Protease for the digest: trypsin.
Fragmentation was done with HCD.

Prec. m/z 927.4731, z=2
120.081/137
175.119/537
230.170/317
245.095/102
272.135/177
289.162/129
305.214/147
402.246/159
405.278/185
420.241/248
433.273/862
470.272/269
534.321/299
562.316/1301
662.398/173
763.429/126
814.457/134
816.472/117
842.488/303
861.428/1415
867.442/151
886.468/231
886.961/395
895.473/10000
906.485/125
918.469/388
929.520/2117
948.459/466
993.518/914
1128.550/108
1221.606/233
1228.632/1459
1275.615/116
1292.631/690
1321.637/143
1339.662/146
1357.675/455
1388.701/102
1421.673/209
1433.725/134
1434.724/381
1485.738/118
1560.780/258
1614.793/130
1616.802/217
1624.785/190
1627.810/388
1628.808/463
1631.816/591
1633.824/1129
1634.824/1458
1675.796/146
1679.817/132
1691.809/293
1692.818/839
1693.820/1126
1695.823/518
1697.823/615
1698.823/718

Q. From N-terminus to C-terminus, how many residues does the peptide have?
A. Length: 13 residues.

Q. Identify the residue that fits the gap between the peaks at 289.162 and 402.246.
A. For a gap of 113.084, the match is leucine or isoleucine (L/I), with residue mass 113.084.

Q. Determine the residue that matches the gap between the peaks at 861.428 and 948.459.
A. The spacing comes out at 87.031. That corresponds to serine (S), residue mass 87.032.

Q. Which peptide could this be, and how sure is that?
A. (+304.21)-QEPSDSPM(+15.99)FIINR
Probability: 99%
Lower-ranked matches: none

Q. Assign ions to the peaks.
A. 895.47 (prec-CH4SO^2); 929.52 (y8-CH4SO); 1228.63 (y11-CH4SO); 861.43 (b5); 562.32 (b2); 993.52 (y8); 433.27 (b1); 1292.63 (y11); 175.12 (y1); 948.46 (b6); 1357.68 (y12-CH4SO); 918.47 (prec-H2O^2); 842.49 (y7-CH4SO); 534.32 (a2); 1421.67 (y12); 405.28 (a1); 272.14 (y2-NH3); 662.40 (y5); 402.25 (y3); 305.21 (tag ion); 120.08 (Imm-F); 1679.82 (b12); 289.16 (y2); 906.49 (y7); 1275.62 (y11-NH3); 1128.55 (b8-CH4SO); 1388.70 (b10-CH4SO)

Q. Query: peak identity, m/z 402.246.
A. The peak at m/z 402.246 is the ion y3, which here means the last 3 residues (INR), charge 1+.

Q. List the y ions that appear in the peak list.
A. y1, y2, y3, y5, y7, y8, y11 and y12.

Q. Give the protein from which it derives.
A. Desmoglein-1-alpha (Dsg1a, Q61495), residues 201 to 213; the same sequence is also encoded elsewhere (other genes: 2).

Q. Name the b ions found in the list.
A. b1, b2, b5, b6 and b12.